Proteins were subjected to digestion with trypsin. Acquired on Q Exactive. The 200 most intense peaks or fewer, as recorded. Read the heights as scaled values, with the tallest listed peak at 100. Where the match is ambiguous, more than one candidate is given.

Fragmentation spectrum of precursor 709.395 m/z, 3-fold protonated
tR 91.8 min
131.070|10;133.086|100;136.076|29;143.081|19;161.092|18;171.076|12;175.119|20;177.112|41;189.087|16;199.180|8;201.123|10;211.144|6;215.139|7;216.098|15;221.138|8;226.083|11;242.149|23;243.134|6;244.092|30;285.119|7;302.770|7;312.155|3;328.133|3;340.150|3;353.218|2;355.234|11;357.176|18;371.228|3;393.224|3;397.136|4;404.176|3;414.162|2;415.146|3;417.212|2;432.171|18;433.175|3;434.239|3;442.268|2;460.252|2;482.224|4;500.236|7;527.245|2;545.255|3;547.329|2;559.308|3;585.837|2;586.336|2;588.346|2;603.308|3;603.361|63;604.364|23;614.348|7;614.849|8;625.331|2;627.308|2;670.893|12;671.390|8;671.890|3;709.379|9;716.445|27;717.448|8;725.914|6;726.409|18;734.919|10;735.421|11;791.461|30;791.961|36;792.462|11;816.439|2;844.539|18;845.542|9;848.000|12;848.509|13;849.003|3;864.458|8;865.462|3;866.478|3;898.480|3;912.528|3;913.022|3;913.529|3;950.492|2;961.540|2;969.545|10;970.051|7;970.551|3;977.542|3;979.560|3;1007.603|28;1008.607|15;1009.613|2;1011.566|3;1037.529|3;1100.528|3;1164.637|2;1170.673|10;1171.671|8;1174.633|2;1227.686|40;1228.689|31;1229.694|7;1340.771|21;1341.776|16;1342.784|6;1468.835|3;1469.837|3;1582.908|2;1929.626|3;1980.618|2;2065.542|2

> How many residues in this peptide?
Peptide length = 18 residues.

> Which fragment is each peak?
136.08 (imm(Y)), 161.09 (a2), 171.08 (b2-18), 175.12 (y1), 189.09 (b2), 211.14 (internal-LP), 215.14 (internal-EI-28), 216.10 (internal-TN), 226.08 (internal-NE-18), 242.15 (internal-LQ), 243.13 (internal-EI), 244.09 (internal-NE), 285.12 (b3-18), 355.23 (internal-ILQ), 357.18 (internal-NEI), 393.22 (y3), 404.18 (a4), 414.16 (b4-18), 415.15 (b4-17), 432.17 (b4), 433.18 (b4 isotope), 527.25 (b5-18), 545.26 (b5), 585.84 (y9^2), 586.34 (y9^2 isotope), 603.36 (y5), 604.36 (y5 isotope), 614.35 (y10^2), 614.85 (y10^2 isotope), 670.89 (y11^2), 671.39 (y11^2 isotope), 671.89 (y11^2 2nd isotope), 716.45 (y6), 717.45 (y6 isotope), 726.41 (y12-17^2), 734.92 (y12^2), 735.42 (y12^2 isotope), 791.46 (y13^2), 791.96 (y13^2 isotope), 792.46 (y13^2 2nd isotope), 844.54 (y7), 845.54 (y7 isotope), 848.00 (y14^2), 848.51 (y14^2 isotope), 849.00 (y14^2 2nd isotope), 912.53 (y15^2), 913.02 (y15^2 isotope), 913.53 (y15^2 2nd isotope), 969.55 (y16^2), 970.05 (y16^2 isotope), 970.55 (y16^2 2nd isotope), 1007.60 (y8), 1008.61 (y8 isotope), 1009.61 (y8 2nd isotope), 1170.67 (y9), 1171.67 (y9 isotope), 1227.69 (y10), 1228.69 (y10 isotope), 1229.69 (y10 2nd isotope), 1340.77 (y11), 1341.78 (y11 isotope), 1342.78 (y11 2nd isotope), 1468.84 (y12), 1469.84 (y12 isotope)

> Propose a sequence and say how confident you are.
STNEILQLGYYKLPIFAR
Estimated confidence: 99%

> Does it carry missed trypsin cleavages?
Yes: after K12 (1 in all).